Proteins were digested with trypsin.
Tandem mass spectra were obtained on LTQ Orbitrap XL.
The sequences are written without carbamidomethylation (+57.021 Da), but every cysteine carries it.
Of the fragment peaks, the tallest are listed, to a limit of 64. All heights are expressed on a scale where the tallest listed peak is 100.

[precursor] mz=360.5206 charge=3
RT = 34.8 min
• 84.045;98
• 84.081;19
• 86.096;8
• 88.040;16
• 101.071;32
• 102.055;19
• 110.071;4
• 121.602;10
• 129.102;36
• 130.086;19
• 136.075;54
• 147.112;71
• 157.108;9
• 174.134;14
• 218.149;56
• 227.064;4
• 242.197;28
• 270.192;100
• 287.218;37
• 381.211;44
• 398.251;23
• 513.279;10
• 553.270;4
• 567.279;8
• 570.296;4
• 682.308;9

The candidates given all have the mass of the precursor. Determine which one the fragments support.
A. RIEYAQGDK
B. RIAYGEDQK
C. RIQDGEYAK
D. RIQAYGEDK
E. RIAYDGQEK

Select C (RIQDGEYAK). Tally of matched b and y ions: 2 for A, 2 for B, 9 for C, 4 for D and 2 for E.

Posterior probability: 0.99
Ions assigned: {"b2": 270.192, "immonium E-H2O": 84.045, "y1": 147.112, "y2": 218.149, "immonium Y": 136.075, "y3": 381.211, "y1-H2O": 129.102, "immonium Q": 101.071, "a2": 242.197, "b3": 398.251, "immonium E": 102.055, "immonium K-NH3": 84.081, "y1-NH3": 130.086, "immonium D": 88.040, "b4": 513.279, "y6": 682.308, "y5": 567.279, "immonium L/I": 86.096, "b5-NH3": 553.270, "b5": 570.296}